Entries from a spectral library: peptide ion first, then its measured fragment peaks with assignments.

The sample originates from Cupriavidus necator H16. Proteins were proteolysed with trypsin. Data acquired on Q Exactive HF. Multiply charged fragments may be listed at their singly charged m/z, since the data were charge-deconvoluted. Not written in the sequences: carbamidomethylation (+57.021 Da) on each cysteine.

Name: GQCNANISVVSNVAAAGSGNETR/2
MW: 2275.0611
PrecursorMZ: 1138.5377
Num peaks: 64
129.066 5 internal AG
133.043 15 immonium C(cam)
158.093 5 a2
169.062 5 b2-NH3
175.119 15 y1
186.087 15 b2
238.083 6
255.110 3
275.081 15 internal CN
276.167 20 y2
295.107 3
300.131 4 internal NAN
301.099 3
329.091 5 b3-NH3
346.118 23 b3
403.138 3 internal QCN
405.206 3 y3
413.217 4 internal NANI
443.138 7 b4-NH3
460.160 11 b4
514.176 7 b5-NH3
531.198 17 b5
556.218 5
573.244 5
576.275 8 y5
583.195 4
600.220 5
611.189 5
628.218 12 b6-NH3
663.302 6 y6
682.259 2
713.308 4
720.327 32 y7
723.285 3
724.273 6
741.302 11 b7-NH3
742.316 4
758.327 8 b7
791.364 31 y8
812.372 3
828.325 3 b8-NH3
845.364 6 b8
862.401 30 y9
927.413 3
933.439 37 y10
1032.502 10 y11
1033.521 4
1146.545 13 y12
1233.585 65 y13
1235.575 3
1325.595 3
1332.652 55 y14
1334.645 4
1431.715 13 y15
1432.753 11
1433.693 4
1501.712 3 y16-NH3
1518.755 100 y16
1521.733 3
1631.818 20 y17
1745.894 12 y18
1746.864 7
1747.893 4
1816.917 7 y19
P(correct): 0.99

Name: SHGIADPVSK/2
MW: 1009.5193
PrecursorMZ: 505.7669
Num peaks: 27
102.056 20
110.072 45 immonium H
126.056 13
129.103 63 y1-H2O
130.087 34 y1-NH3
136.076 15
147.114 48 y1
166.062 14
171.115 19 internal GI
175.121 20
195.089 13 internal HG
197.106 13 a2
203.267 13
208.073 31
211.125 64
215.103 17
216.135 14 y2-H2O
225.098 100 b2
225.120 13
234.146 78 y2
258.657 12
282.119 25 b3
350.113 11
395.206 13 b4
419.000 14
430.271 63 y4
786.443 19 y8
P(correct): 0.99

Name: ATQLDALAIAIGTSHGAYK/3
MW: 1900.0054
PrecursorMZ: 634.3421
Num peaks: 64
100.076 54
101.071 100 immonium Q
110.061 18
110.072 13 immonium H
119.082 13
127.087 19
129.067 12
129.103 16 y1-H2O
130.087 12 y1-NH3
136.076 13 immonium Y
141.065 5
143.118 6
145.097 55 a2
147.113 16 y1
155.081 56 b2-H2O
157.134 41
171.113 7
172.109 9
173.092 26 b2
185.129 42
187.072 10
197.129 13
201.124 18
210.239 5
212.103 11
214.155 13
225.124 8
229.119 14
230.114 13
240.099 7
242.150 9 internal AIG
252.135 5
256.167 24 internal ALA
283.141 35 b3-H2O
298.213 5 internal LAI
300.154 66 internal LDA
310.175 6 y2
340.148 8
341.255 5
369.253 8
371.193 30 internal DALA
411.188 17
414.239 6 b4
428.214 5 internal QLDA
438.234 12 y4
440.288 5
484.273 20
511.228 9
524.278 6
555.315 5
575.293 7 y5
595.313 8
624.311 8
662.325 9 y6
763.372 8 y7
766.411 7 b8-H2O
820.392 77 y8
933.474 37 y9
1004.519 37 y10
1005.510 21
1006.531 5
1117.596 24 y11
1179.662 6
1188.637 18 y12
P(correct): 0.99

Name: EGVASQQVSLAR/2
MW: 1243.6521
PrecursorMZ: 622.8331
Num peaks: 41
101.071 31 immonium Q
102.056 12 a1
105.066 9
109.053 7
110.072 13
120.081 11
127.707 7
129.102 29
141.067 10
143.119 10 internal VA-CO
159.077 25 a2
169.061 34 b2-H2O
171.112 8 internal VA
175.118 35 y1
178.797 7
187.072 100 b2
187.090 13
198.089 8 internal SQ-H2O
210.791 32
210.816 10
216.098 9 internal SQ
240.135 47
246.156 12 y2
258.145 13 a3
268.129 29 b3-H2O
286.141 29 b3
295.401 7
305.266 9
311.174 9
329.183 7
339.166 17 b4-H2O
359.238 14 y3
426.199 15 b5-H2O
446.273 60 y4
545.341 30 y5
600.889 7
656.375 9 y6-NH3
673.399 35 y6
801.458 24 y7
888.488 86 y8
959.528 61 y9
P(correct): 0.99

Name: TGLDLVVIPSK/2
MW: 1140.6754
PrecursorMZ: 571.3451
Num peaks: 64
115.087 43
120.081 13
127.050 4
129.102 24 y1-H2O
130.086 11 y1-NH3
131.082 12 a2
143.082 31
143.118 9 internal GL-CO
144.066 3
145.061 4
147.113 26 y1
157.097 3 internal PS-CO
157.134 3
159.077 35 b2
159.091 3
169.134 4
171.077 3
171.113 5 internal GL
183.113 8
185.093 5 internal PS
185.129 3
187.145 5
189.087 6
190.083 6
199.071 3
199.144 7 internal VV
201.124 14 internal LD-CO
213.161 5 internal LV
216.136 6 y2-H2O
217.081 7
227.139 6
229.118 14 internal LD
234.145 17 y2
235.107 3
258.110 6
262.140 12
263.103 7
270.110 3
272.161 5 b3
283.163 6
312.154 7
312.229 4 internal LVV
313.188 8 y3-H2O
328.187 23 internal DLV
330.165 3
331.198 100 y3
359.157 3
369.176 4 b4-H2O
376.189 4
387.188 8 b4
409.209 14
427.256 20 y4-NH3
444.286 15 y4
512.348 3
524.233 7
540.340 4
543.353 7 y5
642.418 10 y6
671.305 15
784.387 6
814.477 3
870.531 12 y8
885.435 5
1000.468 7
P(correct): 0.99